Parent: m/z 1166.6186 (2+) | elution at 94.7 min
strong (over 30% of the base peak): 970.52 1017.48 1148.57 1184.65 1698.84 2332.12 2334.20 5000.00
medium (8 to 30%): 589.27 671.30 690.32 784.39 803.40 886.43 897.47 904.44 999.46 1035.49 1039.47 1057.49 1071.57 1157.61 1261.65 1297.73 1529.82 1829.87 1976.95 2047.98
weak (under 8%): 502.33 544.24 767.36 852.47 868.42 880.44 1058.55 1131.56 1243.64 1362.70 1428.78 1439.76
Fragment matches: 502.33 (y4) | 970.52 (y8) | 1071.57 (y9 +T) | 1184.65 (y10 +I) | 1297.73 (y11 +I) | 1428.78 (y12 +M) | 1529.82 (y13 +T) | 589.27 (b5) | 690.32 (b6 +T) | 803.40 (b7 +L) | 904.44 (b8 +T) | 1035.49 (b9 +M) | 1148.57 (b10 +I) | 1261.65 (b11 +I) | 1362.70 (b12 +T) | 886.43 (b8-H2O) | 1017.48 (b9-H2O) | 1131.56 (b10-NH3) | 1243.64 (b11-H2O) | 1157.61 (p-H2O^2+)
Best candidate: SMIEQTLTMIITPDQQLIEK
Confidence: 90%
Modifications: none; Molecular formula: C101H174N24O34S2; Explained intensity: 49%; Bonds covered: 9 of 19; Measured neutral mass: 2331.223 Da; Residues whose order the peaks leave open: S1-Q5, P13-Q16, L17-K20

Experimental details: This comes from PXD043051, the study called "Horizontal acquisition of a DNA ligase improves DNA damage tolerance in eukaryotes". The biological source of the sample is Adineta vaga. The sample: material: whole animal soluble protein extract. Proteins were digested with trypsin. Measurements were performed with timsTOF Pro as the instrument.